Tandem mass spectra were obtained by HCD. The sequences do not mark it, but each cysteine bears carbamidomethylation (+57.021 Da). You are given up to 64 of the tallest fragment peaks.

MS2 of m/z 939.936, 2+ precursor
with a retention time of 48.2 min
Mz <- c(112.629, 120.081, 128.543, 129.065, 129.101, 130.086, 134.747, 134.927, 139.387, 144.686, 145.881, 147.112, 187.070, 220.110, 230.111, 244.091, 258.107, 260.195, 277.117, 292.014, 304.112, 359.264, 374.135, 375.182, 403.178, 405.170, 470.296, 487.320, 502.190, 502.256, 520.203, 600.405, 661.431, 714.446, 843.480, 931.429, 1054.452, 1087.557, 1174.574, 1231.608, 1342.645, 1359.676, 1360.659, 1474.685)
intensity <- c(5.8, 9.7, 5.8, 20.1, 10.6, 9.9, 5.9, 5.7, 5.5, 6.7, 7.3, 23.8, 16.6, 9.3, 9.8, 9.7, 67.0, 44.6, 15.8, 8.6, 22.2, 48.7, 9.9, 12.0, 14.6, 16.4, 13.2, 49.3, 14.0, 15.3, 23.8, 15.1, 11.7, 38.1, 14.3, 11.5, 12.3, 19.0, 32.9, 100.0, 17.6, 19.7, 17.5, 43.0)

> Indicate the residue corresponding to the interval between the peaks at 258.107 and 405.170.
With a residue mass of 147.068, phenylalanine (F) matches the gap of 147.063.

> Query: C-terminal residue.
Lysine, K.

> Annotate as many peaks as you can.
1231.608 is y11; 258.107 is b3; 487.320 is y4; 359.264 is y3; 260.195 is y2; 1474.685 is y13; 714.446 is y6; 147.112 is y1; 520.203 is b5; 129.065 is b2; 1359.676 is y12; 1087.557 is y9; 1342.645 is y12-NH3; 187.070 is int(GE); 405.170 is b4; 277.117 is int(EF); 600.405 is y5; 843.480 is y7; 502.190 is b5-H2O; 470.296 is y4-NH3; 931.429 is precursor-NH3++; 129.101 is y1-H2O; 130.086 is y1-NH3; 230.111 is a3; 120.081 is immonium F; 244.091 is int(DQ)

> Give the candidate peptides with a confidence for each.
AGEFDQGSDEENIQVLK
How sure: 99%
Other possibilities: none found

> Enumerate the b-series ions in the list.
b2, b3, b4 and b5.

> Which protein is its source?
Chymotrypsinogen B2 (CTRB2, Q6GPI1), residues 86 to 102; it is shared, with other genes numbering 1.

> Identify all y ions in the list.
y1, y2, y3, y4, y5, y6, y7, y9, y11, y12 and y13.

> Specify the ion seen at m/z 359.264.
The ion observed at m/z 359.264 is y3. It represents the last 3 residues (VLK), charge 1+.